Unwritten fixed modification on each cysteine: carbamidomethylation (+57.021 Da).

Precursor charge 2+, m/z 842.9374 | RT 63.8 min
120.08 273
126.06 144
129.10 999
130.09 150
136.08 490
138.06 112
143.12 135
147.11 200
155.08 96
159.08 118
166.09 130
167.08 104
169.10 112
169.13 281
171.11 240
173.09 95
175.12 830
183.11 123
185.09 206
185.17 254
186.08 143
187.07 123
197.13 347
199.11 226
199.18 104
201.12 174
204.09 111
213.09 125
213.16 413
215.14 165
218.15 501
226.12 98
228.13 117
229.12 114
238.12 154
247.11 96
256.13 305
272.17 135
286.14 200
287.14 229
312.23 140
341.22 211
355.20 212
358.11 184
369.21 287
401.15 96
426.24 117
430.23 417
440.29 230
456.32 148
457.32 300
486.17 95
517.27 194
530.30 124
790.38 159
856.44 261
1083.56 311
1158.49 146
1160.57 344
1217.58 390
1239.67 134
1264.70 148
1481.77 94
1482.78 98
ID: no confident match
Measured neutral mass: 1683.860 Da

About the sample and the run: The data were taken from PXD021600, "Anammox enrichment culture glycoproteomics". Organisms in this study: Candidatus Kuenenia stuttgartensis and Candidatus Brocadia sapporoensis. Sample details: material: enrichment culture biomass. Peptides were generated by digestion with trypsin. Spectra were acquired by HCD fragmentation; the instrument was Q Exactive.